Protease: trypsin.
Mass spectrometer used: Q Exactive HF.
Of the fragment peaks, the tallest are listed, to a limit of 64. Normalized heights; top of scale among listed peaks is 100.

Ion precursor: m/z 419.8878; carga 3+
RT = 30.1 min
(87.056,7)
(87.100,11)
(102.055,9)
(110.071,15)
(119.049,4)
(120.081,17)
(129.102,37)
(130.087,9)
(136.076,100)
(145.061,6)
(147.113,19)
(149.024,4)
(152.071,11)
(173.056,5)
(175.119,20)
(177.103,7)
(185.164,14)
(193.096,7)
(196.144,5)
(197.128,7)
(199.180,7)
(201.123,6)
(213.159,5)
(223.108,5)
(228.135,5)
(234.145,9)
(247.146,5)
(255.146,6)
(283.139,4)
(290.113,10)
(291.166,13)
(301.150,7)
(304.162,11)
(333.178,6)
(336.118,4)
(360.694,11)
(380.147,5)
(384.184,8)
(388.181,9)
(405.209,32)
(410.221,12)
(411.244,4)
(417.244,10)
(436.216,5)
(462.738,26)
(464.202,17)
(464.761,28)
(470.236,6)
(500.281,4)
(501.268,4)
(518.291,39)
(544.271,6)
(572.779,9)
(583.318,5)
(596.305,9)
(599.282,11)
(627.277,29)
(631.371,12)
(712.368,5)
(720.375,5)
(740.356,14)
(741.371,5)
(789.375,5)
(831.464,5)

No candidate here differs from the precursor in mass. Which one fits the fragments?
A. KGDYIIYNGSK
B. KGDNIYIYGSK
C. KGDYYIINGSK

Choice C (KGDYYIINGSK).

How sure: 0.99
Labelled peaks: immonium N 87.056; y1-H2O 129.102; y1-NH3 130.087; immonium Y 136.076; internal GS 145.061; y1 147.113; internal GD 173.056; internal IN 228.135; y2 234.145; b3-H2O 283.139; y3 291.166; b3 301.150; internal GDY 336.118; y4-NH3 388.181; y4 405.209; y5-H2O 500.281; y5-NH3 501.268; y5 518.291; a5 599.282; b5 627.277; y6 631.371; a6 712.368; b6 740.356